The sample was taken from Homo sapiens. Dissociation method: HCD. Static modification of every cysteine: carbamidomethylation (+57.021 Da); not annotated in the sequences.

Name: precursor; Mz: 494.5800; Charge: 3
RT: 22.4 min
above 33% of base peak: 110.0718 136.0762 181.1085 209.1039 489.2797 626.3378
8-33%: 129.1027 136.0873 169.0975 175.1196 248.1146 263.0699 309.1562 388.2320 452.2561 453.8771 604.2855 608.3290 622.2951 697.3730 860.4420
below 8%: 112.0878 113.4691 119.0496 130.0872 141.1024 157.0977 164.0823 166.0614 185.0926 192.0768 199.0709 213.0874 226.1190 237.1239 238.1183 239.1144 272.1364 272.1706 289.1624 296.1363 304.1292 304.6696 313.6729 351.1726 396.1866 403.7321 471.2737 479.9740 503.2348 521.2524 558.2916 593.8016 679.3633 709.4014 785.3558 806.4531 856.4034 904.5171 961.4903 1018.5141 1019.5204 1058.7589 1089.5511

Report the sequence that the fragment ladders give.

Precursor: m/z 494.5800; charge: 3+; neutral mass: 1480.718 Da.

Starting from water plus a proton (19.018), the y series reads from the C-terminus:
y1 175.1196: +156.1018 = R
y2 289.1624: +114.0428 = N
y3 388.2320: +99.0696 = V
y4 489.2797: +101.0477 = T
y5 626.3378: +137.0581 = H
y6 697.3730: +71.0352 = A
y7 860.4420: +163.0690 = Y
y8 961.4903: +101.0483 = T
y9 1018.5141: +57.0238 = G
y10 1089.5511: +71.0370 = A
Remaining mass between the last y ion and MH+: 392.17 = a gap of unknown composition

Here is the b series, read from the N-terminus and starting from a proton (1.007):
b2 209.1039: +208.0966 = possibly A + H
b3 296.1363: +87.0324 = S
b 521.2524: +225.1161 = possibly P + Q
b 622.2951: +101.0427 = T
b 785.3558: +163.0607 = Y
b 856.4034: +71.0476 = A

b 296.1363 plus y 1089.5511 differs from the neutral mass plus two protons by 97.05 = P

From these steps alone: [gap 208.0966]SPAGTYAHTVNR.

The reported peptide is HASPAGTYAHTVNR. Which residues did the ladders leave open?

HA weighs 208.096, for the gap of 208.0966.
Peptide mass: 1480.717 Da (calculated).

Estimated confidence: almost certain
Peak identities:
- 110.0718: Imm-H
- 209.1039: b2
- 136.0762: Imm-Y
- 626.3378: y5
- 489.2797: y4
- 181.1085: a2
- 697.3730: y6
- 175.1196: y1
- 388.2320: y3
- 604.2855: b7-H2O
- 622.2951: b7
- 169.0975: int PA
- 860.4420: y7
- 608.3290: y5-H2O
- 289.1624: y2
- 1019.5204: y9 iso1
- 141.1024: int PA-CO
- 157.0977: int SP-CO
- 1018.5141: y9
- 296.1363: b3
- 593.8016: y11++
- 961.4903: y8
- 185.0926: int SP
- 521.2524: b6
- 785.3558: b8
- 272.1364: y2-NH3
- 313.6729: y5++
- 226.1190: int PAG
- 239.1144: int HT
- 856.4034: b9
- 304.6696: y5-H2O++
- 1089.5511: y10
- 471.2737: y4-H2O
- 679.3633: y6-H2O
- 503.2348: b6-H2O
- 112.0878: Imm-R-NH3